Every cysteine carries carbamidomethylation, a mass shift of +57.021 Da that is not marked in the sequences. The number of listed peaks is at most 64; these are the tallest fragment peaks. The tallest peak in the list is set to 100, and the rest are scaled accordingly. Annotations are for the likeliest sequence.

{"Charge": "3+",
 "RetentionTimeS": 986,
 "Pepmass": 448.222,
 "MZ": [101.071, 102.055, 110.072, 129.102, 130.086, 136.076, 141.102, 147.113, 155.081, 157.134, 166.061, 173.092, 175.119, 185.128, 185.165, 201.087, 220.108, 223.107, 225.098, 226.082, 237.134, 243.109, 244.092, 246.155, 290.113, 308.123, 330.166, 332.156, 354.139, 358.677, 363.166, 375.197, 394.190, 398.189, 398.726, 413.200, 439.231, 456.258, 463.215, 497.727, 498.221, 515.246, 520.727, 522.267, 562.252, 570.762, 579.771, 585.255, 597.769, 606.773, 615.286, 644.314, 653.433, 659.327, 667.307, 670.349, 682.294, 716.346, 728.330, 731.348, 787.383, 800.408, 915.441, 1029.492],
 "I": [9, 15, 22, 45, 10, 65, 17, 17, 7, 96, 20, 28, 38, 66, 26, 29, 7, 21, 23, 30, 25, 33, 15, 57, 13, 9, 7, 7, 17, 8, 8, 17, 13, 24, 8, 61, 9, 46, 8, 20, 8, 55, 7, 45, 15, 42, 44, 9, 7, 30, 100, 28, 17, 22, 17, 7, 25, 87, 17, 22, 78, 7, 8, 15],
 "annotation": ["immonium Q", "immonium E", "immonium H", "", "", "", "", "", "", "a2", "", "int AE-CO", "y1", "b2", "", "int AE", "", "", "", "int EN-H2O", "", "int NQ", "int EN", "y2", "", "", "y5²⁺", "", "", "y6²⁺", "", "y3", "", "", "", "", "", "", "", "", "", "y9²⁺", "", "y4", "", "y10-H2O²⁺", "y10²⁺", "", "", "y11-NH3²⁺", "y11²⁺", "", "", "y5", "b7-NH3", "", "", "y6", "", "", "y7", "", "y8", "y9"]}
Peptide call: IAENQAGHFEAR [very strong]
Molecular formula: C57H87N19O19
Intensity explained: 59%
Cleavages seen: 11 of 11
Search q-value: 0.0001
Protein's organism: Psylliodes chrysocephalus
Precursor neutral mass: 1341.644 Da
Order not shown by the fragments: none

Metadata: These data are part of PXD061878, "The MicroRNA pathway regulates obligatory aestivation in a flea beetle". Sampled organism(s): Psylliodes chrysocephalus. Conditions of this sample: material: whole body, adult females (pool of 4). Proteins were cut into peptides with trypsin. The instrument was Q Exactive, and the fragmentation method was HCD.